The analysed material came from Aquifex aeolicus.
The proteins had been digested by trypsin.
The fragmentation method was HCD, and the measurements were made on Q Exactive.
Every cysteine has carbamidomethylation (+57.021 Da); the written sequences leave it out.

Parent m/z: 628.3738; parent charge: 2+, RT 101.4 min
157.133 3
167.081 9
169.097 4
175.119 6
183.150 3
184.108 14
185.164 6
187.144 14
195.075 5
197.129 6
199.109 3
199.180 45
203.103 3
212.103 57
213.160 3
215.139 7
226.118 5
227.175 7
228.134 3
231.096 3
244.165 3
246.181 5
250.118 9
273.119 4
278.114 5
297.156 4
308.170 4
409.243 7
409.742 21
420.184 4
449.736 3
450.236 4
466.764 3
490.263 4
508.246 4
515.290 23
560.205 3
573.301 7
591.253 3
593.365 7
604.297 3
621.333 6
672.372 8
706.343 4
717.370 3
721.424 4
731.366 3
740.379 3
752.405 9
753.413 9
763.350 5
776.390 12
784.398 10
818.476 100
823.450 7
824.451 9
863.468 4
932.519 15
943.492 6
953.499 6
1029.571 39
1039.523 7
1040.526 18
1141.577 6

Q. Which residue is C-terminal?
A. Residue: lysine (K).

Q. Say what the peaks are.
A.
246.181 y2 +VK
409.243 y3 +Y
593.365 y5 +AL
721.424 y6 +Q
818.476 y7 +P
409.742 y7(2+)
932.519 y8 +N
466.764 y8(2+)
1029.571 y9 +P
515.290 y9(2+)
227.175 b2 +LI
199.180 a2
184.108 int(PN-CO)
212.103 int(PN)
226.118 int(PQ)
297.156 int(PQA)
573.301 int(PQALY)
621.333 int(PNPQAL)
672.372 int(PQALYV)

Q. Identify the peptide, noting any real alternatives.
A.
1. LIPNPQALYVK, 0.99

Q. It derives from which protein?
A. N5-carboxyaminoimidazole ribonucleotide synthase (purK, O66608), residues 80 to 90.

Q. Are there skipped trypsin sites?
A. None present.

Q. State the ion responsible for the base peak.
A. m/z 818.476 represents y7, namely the last 7 residues (PQALYVK), charge 1+.

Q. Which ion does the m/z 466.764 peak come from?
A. m/z 466.764, ion y8(2+), the last 8 residues (NPQALYVK), charge 2+.